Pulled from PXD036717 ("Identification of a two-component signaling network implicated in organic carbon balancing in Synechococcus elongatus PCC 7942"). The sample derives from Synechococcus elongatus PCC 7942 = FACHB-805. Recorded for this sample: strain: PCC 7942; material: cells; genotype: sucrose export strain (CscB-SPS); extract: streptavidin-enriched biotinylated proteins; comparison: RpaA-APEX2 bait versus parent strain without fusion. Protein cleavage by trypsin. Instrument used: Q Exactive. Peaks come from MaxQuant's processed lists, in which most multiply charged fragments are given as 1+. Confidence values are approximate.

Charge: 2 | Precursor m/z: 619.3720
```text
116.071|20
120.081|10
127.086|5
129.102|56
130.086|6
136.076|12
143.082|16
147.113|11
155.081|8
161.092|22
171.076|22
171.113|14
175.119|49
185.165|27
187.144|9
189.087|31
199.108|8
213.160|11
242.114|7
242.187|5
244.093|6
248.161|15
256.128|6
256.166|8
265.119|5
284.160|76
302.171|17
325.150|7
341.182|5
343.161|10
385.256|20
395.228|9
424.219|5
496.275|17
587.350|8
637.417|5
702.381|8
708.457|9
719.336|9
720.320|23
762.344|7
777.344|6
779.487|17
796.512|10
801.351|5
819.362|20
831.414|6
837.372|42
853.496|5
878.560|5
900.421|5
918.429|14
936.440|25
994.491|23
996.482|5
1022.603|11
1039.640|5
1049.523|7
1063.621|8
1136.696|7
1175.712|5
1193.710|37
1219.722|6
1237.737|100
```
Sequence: TPGSVAALRPLR
Probability: 99%
Runners-up: -
Elemental formula: C54H96N18O15 | Calculated monoisotopic mass: 1236.7303 Da | Protein match: Cell shape-determining protein MreB (mreB, Q31RI7) | Protein positions: 62-73 | Observed mass: 1236.729 Da | Order not shown by the fragments: A6-R9, P10-L11
Annotation:
- 171.113: a2
- 175.119: y1
- 199.108: b2
- 242.114: int. PGS
- 256.128: b3
- 256.166: int. AAL
- 325.150: b4-18
- 341.182: int. PGSV
- 343.161: b4
- 385.256: y3
- 424.219: b5-18
- 637.417: y5-17
- 708.457: y6-17
- 779.487: y7-17
- 796.512: y7
- 853.496: b9
- 878.560: y8-17
- 1022.603: y10-17
- 1039.640: y10
- 1063.621: b11
- 1136.696: y11
- 1237.737: prec